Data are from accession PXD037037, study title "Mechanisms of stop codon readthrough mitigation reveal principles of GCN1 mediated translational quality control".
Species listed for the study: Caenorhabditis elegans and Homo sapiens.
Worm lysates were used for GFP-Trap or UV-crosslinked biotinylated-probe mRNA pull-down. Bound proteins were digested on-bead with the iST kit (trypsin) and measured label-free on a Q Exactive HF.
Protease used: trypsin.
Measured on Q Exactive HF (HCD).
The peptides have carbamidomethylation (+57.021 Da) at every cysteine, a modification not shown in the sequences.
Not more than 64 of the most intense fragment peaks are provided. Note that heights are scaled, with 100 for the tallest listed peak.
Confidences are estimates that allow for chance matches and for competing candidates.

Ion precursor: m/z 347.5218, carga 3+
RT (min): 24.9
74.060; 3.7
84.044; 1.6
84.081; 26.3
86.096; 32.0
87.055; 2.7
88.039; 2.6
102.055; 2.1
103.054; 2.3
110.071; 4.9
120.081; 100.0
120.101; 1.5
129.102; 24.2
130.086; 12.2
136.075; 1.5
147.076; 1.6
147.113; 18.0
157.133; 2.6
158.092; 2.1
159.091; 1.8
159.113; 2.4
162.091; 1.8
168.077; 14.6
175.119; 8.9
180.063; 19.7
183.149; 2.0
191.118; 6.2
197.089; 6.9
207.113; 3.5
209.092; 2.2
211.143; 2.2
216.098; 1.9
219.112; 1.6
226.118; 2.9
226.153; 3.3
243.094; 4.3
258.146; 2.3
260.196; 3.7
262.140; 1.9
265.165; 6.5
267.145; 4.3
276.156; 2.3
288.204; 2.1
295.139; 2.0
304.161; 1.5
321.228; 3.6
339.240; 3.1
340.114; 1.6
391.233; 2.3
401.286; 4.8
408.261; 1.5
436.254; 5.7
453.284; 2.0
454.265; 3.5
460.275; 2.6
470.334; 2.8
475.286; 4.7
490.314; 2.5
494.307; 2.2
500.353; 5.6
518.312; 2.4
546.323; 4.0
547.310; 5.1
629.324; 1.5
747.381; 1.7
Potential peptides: unassigned
Precursor neutral mass: 1039.544 Da